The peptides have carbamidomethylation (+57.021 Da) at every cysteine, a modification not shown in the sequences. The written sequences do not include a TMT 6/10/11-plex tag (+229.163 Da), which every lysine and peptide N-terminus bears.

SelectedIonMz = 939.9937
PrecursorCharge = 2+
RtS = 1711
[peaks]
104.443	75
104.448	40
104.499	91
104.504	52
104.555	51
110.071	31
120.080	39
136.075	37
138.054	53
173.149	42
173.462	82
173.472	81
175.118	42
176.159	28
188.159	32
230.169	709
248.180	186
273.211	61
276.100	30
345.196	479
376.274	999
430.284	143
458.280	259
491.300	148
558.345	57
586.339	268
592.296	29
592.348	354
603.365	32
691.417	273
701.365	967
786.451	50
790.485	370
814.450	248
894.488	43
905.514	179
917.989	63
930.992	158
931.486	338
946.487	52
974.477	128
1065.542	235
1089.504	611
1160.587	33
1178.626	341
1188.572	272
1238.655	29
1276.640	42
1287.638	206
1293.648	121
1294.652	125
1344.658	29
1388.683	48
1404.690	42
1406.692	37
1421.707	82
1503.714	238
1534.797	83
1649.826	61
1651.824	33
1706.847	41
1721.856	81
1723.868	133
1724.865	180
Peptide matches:
- DLQDLCDVVTDK, almost certain
Elemental formula: C74[13C]8H137N17[15N]2O28S
Theoretical neutral mass: 1877.9810 Da
Error: -4.3 ppm
Backbone bonds with an ion: 11 of 11
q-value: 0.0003
Protein: DNA-directed RNA polymerase-like protein (CTHT_0023150, G0S4Q4)
Taxon: Chaetomium thermophilum
Measured neutral mass: 1877.973 Da
Ions assigned: 230.169: cleaved tag, 345.196: b1, 376.274: y1, 430.284: a2, 458.280: b2, 491.300: y2, 558.345: a3, 586.339: b3, 592.348: y3, 691.417: y4, 701.365: b4, 786.451: a5, 790.485: y5, 814.450: b5, 905.514: y6, 930.992: precursor-H2O++, 931.486: precursor-NH3++, 946.487: a6, 974.477: b6, 1065.542: y7, 1089.504: b7, 1178.626: y8, 1188.572: b8, 1287.638: b9, 1293.648: y9, 1294.652: y9 M+1, 1388.683: b10, 1404.690: y10-NH3, 1421.707: y10, 1503.714: b11, 1534.797: y11

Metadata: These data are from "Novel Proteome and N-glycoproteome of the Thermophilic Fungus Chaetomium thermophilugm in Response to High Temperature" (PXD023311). Sample organism: Thermochaetoides thermophila. Sample conditions: strain: CGMCC 3.17990; material: mycelium; medium: CCM medium; time: 3 days growth; temperature: 30, 50 and 55 °C mixed in one TMT set; fraction: 8. The proteins underwent trypsin digestion. MS instrument: Q Exactive Plus | fragmentation: HCD.